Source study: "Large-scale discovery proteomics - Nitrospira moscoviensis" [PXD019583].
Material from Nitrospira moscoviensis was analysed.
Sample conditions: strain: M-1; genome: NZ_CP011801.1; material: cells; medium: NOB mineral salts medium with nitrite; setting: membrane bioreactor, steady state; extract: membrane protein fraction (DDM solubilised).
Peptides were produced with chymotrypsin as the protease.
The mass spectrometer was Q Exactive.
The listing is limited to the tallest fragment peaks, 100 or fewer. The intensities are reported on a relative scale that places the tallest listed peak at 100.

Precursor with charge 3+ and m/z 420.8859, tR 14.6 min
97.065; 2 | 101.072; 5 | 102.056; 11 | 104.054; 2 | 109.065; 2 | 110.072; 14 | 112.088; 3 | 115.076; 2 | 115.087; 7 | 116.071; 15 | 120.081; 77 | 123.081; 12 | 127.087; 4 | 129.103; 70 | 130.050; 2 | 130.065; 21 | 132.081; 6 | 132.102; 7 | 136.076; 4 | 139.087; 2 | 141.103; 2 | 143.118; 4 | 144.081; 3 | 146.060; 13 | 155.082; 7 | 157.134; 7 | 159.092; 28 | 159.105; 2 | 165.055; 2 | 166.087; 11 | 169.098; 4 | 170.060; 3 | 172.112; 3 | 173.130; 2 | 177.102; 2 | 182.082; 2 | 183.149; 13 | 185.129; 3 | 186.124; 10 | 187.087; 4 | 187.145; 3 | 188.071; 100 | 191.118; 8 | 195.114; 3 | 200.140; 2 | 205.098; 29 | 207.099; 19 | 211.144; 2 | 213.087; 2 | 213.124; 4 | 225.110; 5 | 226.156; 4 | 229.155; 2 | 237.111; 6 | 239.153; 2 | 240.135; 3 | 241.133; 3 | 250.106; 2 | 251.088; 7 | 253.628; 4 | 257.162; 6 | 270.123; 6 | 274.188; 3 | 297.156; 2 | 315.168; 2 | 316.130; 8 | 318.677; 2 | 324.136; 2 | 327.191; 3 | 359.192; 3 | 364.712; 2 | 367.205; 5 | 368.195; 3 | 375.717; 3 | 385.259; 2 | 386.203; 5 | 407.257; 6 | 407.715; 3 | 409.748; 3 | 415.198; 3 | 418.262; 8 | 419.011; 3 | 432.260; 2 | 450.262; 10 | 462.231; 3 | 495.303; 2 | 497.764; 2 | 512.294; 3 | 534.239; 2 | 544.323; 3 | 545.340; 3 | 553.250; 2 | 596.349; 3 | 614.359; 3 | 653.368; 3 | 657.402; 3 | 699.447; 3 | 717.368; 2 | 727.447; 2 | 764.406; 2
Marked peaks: y1+ +W = 205.10, b2+ +KG = 186.12, b3+ +A = 257.16, b4+ +K = 385.26, b7+ +QM[Oxidation]G = 717.37, b7++ = 359.19, b8++ +P = 407.72, y1-H2O+ = 187.09, y2-H2O+ = 316.13, b2-NH3+ = 169.10, b3-H2O+ = 239.15, b3-NH3+ = 240.14, b5-H2O+ = 495.30, b6-CH4SO+ = 596.35, imm. Q = 101.07, imm. E = 102.06, imm. M = 104.05, imm. W = 159.09
Sequence: KGAKQM[Oxidation]GPIEW (90%)
Mods: oxidation on M6; Formula: C56H89N15O16S; Calculated mass: 1259.6332 Da; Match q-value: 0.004; Protein: Cytochrome ubiquinol oxidase subunit I (NITMOv2_3643, A0A0K2GGF2); Location: 519-529; Neutral mass: 1259.636 Da; Cleavage: one end was not made by the enzyme; Order taken from the database: K1-G2, Q5-G7, I9-E10